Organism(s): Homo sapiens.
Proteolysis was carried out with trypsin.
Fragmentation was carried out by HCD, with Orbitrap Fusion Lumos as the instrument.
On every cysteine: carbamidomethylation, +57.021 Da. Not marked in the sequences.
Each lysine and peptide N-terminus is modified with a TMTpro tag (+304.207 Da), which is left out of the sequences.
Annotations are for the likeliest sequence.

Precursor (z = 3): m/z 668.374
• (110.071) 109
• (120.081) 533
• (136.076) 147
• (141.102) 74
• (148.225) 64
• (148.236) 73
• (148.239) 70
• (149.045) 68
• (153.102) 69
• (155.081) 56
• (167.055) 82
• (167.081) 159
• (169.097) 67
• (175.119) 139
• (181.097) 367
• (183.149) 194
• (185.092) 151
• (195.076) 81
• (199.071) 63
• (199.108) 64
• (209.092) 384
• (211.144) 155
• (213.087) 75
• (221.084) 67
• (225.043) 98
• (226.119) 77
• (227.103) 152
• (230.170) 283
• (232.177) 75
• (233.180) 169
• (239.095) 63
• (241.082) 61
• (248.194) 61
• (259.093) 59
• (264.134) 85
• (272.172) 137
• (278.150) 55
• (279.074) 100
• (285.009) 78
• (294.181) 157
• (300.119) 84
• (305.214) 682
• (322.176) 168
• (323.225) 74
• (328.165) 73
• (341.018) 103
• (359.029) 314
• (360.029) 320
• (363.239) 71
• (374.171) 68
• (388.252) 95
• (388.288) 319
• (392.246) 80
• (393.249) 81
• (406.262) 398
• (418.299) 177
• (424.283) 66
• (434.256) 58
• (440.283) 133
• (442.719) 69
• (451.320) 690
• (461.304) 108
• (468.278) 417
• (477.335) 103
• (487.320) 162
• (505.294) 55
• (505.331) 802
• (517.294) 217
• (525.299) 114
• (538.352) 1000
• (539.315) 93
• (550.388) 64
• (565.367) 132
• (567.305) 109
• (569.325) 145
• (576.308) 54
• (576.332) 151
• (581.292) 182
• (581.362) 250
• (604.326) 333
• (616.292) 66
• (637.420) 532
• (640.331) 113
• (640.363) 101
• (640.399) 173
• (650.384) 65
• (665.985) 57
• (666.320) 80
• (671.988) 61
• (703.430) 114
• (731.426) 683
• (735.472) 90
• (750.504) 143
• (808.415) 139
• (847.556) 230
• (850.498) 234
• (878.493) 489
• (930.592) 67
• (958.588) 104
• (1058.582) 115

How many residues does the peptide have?
12 residues in total.

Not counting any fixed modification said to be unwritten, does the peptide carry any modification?
Yes. Present: phosphorylation on T7.

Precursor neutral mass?
2002.100 Da, the result of (m/z minus 1.00728) times 3.

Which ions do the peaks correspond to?
451.320 is y1 +K; 538.352 is y2 +S; 637.420 is y3 +V; 750.504 is y4 +L; 847.556 is y5 +P; 424.283 is y5^2; 406.262 is b1 +T; 505.331 is b2 +V; 731.426 is b4 +PE; 878.493 is b5 +F; 930.592 is y6-98; 487.320 is b2-18; 1058.582 is b7-98; 477.335 is a2; 703.430 is a4; 850.498 is a5; 374.171 is int PEF; 120.081 is immonium F; 305.214 is tag ion

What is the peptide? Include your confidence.
  TVPEFPT(ph)PLVSK [99%]

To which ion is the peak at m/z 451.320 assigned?
The m/z 451.320 peak is y1, meaning the last residue (K), charge 1+.